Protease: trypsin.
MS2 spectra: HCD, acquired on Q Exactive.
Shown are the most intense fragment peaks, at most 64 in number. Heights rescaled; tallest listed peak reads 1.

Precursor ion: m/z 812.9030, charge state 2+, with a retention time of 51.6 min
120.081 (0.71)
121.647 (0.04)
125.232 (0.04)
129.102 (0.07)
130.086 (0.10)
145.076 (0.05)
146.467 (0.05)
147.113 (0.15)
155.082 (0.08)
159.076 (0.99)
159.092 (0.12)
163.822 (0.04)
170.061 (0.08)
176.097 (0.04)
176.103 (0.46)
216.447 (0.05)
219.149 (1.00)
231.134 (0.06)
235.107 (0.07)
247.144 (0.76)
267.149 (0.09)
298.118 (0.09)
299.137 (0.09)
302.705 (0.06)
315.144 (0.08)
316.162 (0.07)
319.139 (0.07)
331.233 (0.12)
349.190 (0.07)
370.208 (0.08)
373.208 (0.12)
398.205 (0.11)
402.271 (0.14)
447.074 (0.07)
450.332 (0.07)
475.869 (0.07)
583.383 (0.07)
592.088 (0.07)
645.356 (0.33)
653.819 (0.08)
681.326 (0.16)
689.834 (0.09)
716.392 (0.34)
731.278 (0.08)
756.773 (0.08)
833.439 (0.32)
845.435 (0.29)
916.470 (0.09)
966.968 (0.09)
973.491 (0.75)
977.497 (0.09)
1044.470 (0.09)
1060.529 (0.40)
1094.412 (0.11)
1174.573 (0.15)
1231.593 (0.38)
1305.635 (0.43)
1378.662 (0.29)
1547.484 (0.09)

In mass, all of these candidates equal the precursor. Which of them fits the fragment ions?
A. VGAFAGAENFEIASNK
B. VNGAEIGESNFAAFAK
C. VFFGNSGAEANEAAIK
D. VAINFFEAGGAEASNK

C
b and y ions that find a matching peak: 1 for A, 1 for B, 14 for C and 1 for D.

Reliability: 99%
Peak labels:
- 120.081: imm(F)
- 129.102: y1-H2O
- 130.086: y1-NH3
- 147.113: y1
- 219.149: a2
- 247.144: b2
- 319.139: internal FGN
- 331.233: y3
- 402.271: y4
- 645.356: y6
- 681.326: y14-NH3 2+
- 689.834: y14 2+
- 716.392: y7
- 845.435: y8
- 916.470: y9
- 973.491: y10
- 1060.529: y11
- 1174.573: y12
- 1231.593: y13
- 1378.662: y14